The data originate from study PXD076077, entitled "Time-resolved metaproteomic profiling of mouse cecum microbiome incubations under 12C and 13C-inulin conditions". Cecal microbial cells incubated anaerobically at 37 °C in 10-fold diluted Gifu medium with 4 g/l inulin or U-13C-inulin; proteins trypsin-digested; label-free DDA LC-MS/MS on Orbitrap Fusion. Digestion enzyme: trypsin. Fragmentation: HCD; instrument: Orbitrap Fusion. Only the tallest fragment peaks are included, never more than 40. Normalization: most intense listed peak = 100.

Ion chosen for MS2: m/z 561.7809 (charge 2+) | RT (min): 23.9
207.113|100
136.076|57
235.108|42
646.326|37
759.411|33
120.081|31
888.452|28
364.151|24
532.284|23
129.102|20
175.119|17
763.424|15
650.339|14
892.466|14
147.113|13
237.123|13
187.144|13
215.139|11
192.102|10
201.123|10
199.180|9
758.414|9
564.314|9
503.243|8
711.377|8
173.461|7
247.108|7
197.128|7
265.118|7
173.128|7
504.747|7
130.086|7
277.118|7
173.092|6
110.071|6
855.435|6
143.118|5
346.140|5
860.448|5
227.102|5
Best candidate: SFELNGSNVR
Confidence: confident, 99%
Could also be: none
Modified residues: none
Chemical formula: C47H75N15O17
Precursor error: +0.6 ppm
Matched intensity: 52%
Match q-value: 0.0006
Precursor neutral mass: 1121.547 Da
Ions assigned: 120.081 immonium F, 175.119 y1, 207.113 a2, 235.108 b2, 277.118 internal FE, 346.140 b3-H2O, 364.151 b3, 532.284 y5, 646.326 y6, 759.411 y7, 888.452 y8